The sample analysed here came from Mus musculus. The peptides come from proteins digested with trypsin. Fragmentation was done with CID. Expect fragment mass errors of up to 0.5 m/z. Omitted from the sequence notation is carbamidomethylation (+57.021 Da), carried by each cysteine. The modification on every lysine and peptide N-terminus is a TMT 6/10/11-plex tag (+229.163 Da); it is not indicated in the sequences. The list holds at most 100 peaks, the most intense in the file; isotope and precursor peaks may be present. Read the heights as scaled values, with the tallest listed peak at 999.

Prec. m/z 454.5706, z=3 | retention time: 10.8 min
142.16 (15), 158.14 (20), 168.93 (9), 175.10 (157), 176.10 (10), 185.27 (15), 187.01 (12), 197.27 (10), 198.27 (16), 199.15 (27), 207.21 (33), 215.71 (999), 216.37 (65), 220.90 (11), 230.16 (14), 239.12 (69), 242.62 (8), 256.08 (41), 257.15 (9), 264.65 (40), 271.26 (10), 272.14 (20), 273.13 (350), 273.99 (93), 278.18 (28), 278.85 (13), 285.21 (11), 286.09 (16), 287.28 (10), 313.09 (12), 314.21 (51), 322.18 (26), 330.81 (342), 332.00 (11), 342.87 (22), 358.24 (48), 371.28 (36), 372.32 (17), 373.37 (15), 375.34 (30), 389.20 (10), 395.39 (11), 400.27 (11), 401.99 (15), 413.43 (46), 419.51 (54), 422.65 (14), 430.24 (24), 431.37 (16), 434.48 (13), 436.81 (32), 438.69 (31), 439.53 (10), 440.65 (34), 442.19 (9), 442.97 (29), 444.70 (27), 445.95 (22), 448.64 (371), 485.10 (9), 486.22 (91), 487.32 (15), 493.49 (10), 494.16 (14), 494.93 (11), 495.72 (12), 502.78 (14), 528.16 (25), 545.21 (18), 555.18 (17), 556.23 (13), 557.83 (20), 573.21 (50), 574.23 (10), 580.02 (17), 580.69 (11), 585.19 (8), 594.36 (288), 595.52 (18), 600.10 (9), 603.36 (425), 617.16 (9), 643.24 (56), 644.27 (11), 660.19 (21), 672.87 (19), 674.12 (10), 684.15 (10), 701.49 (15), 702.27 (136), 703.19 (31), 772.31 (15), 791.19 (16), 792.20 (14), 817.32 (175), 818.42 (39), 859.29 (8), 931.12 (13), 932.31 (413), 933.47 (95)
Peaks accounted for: 175.10 (y1) | 215.71 (y3++) | 273.13 (y4++) | 314.21 (y2-NH3) | 330.81 (y5++) | 358.24 (b1) | 430.24 (y3) | 438.69 (y7++) | 448.64 (p-H2O+++) | 486.22 (b2) | 487.32 (b2 isotope) | 573.21 (b3) | 574.23 (b3 isotope) | 594.36 (b8++) | 643.24 (y5-NH3) | 644.27 (y5-NH3 isotope) | 660.19 (y5) | 702.27 (b4) | 703.19 (b4 isotope) | 817.32 (b5) | 818.42 (b5 isotope) | 932.31 (b6) | 933.47 (b6 isotope)
Proposed peptide: QQSEDDVRR, probability 99%
Modified residues: only the fixed ones | Molecular formula: C51[13C]4H93N18[15N]O21 | Mass error: +0.1 ppm | Explained intensity: 66% | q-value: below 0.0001 | Observed mass: 1360.690 Da | Residues the ladder does not order: V7-R8